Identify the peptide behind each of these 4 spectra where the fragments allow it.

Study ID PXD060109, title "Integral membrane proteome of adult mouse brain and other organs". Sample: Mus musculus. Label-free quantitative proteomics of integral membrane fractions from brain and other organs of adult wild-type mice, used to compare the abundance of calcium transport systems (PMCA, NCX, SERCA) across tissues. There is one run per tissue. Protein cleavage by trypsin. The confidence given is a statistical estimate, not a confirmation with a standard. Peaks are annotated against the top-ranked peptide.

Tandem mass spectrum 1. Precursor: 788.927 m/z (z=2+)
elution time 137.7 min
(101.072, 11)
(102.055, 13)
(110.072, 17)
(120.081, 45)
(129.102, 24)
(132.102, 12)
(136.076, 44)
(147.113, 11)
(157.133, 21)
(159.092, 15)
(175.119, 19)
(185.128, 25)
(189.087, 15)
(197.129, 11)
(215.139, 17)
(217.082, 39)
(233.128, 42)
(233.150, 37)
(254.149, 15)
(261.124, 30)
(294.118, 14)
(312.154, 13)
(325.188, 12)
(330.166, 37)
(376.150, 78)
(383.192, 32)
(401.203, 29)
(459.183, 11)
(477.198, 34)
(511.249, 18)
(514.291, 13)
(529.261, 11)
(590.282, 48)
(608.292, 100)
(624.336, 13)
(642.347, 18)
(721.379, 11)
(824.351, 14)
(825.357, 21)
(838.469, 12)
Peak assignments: [(132.10, "y1"), (233.15, "y2"), (608.29, "y5"), (721.38, "y6"), (185.13, "b2"), (401.20, "b4"), (514.29, "b5"), (642.35, "b7"), (215.14, "y2-H2O"), (330.17, "y3-H2O"), (590.28, "y5-H2O"), (254.15, "b3-H2O"), (383.19, "b4-H2O"), (624.34, "b7-H2O"), (838.47, "b9-H2O"), (157.13, "a2"), (189.09, "internal-SE-CO"), (217.08, "internal-SE"), (233.13, "internal-PY-CO"), (261.12, "internal-PY"), (376.15, "internal-PYD"), (477.20, "internal-PYDT"), (102.06, "imm E"), (136.08, "imm Y")]
Likeliest peptide: ALSEIAGITLPYDTL
Estimated confidence: 0.99
PTMs: none; Molecular formula: C72H117N15O24; Bond coverage: 8 of 14

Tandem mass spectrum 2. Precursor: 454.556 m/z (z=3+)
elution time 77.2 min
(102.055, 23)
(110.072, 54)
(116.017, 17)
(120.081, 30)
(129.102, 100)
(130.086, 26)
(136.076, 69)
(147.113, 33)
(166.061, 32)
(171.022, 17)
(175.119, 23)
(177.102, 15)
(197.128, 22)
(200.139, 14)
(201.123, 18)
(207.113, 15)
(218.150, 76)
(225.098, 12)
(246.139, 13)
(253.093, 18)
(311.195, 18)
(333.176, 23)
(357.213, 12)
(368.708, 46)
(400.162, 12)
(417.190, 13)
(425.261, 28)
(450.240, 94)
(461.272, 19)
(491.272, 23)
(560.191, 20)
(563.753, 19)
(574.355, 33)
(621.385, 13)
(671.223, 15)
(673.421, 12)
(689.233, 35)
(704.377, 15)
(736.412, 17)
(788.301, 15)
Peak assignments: [(147.11, "y1"), (218.15, "y2"), (333.18, "y3"), (461.27, "y4"), (574.36, "y5"), (673.42, "y6"), (166.06, "b1"), (253.09, "b2"), (400.16, "b3"), (560.19, "b4"), (689.23, "b5"), (788.30, "b6"), (129.10, "y1-H2O"), (130.09, "y1-NH3"), (200.14, "y2-H2O"), (201.12, "y2-NH3"), (671.22, "b5-H2O"), (563.75, "b9-H2O^2+"), (225.10, "a2"), (357.21, "internal-LKD"), (102.06, "imm E"), (110.07, "imm H"), (120.08, "imm F")]
Likeliest peptide: [+27.9949]-HSFC[+57.0215]EVLKDAK
Estimated confidence: 0.80
Next best: HS[+27.9949]FC[+57.0215]EVLKDAK (prob. 0.05); other (prob. 0.15)

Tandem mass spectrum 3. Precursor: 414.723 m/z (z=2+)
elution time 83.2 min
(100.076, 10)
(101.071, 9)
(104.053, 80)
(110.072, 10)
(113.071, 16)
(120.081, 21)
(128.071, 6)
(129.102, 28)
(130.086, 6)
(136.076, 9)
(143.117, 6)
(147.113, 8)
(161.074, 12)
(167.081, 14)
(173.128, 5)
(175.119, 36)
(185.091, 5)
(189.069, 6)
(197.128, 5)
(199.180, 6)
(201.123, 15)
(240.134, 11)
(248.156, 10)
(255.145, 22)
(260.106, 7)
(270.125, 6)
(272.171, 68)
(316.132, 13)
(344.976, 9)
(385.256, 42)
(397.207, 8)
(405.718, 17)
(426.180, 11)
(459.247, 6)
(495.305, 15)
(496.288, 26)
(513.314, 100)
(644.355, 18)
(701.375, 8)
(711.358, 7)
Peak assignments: [(175.12, "y1"), (272.17, "y2"), (385.26, "y3"), (513.31, "y4"), (644.36, "y5"), (701.38, "y6"), (128.07, "b1"), (185.09, "b2"), (316.13, "b3"), (255.15, "y2-NH3"), (495.31, "y4-H2O"), (496.29, "y4-NH3"), (167.08, "b2-H2O"), (426.18, "b4-H2O"), (100.08, "a1"), (405.72, "precursor-H2O^2+"), (161.07, "internal-GM-CO"), (189.07, "internal-GM"), (260.11, "internal-MQ"), (101.07, "imm Q"), (104.05, "imm M")]
Likeliest peptide: [+27.9949]-VGMQIPR
Estimated confidence: 0.90
PTMs: formylation on the N-terminus; Molecular formula: C35H61N11O10S; Bond coverage: 6 of 6

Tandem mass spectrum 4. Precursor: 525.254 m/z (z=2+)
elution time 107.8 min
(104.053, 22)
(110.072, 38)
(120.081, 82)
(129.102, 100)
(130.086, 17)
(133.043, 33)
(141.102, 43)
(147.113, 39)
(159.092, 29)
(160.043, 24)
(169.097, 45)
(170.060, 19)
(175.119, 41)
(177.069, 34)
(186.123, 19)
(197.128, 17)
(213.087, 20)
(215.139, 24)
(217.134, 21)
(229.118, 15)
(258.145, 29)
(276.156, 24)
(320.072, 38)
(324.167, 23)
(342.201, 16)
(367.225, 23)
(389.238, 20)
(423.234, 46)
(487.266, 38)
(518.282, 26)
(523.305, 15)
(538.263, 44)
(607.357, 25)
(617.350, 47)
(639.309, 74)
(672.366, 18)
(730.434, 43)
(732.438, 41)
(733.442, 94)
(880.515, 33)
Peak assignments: [(147.11, "y1"), (276.16, "y2"), (389.24, "y3"), (518.28, "y4"), (617.35, "y5"), (730.43, "y6"), (160.04, "b1"), (320.07, "b2"), (129.10, "y1-H2O"), (130.09, "y1-NH3"), (258.15, "y2-H2O"), (342.20, "internal-LVE"), (104.05, "imm M"), (133.04, "imm C(cam)")]
Likeliest peptide: [+27.9949]-MC[+57.0215]LVEIEK
Estimated confidence: 0.90
PTMs: formylation on the N-terminus and carbamidomethylation on C2; Molecular formula: C44H76N10O15S2; Bond coverage: 7 of 7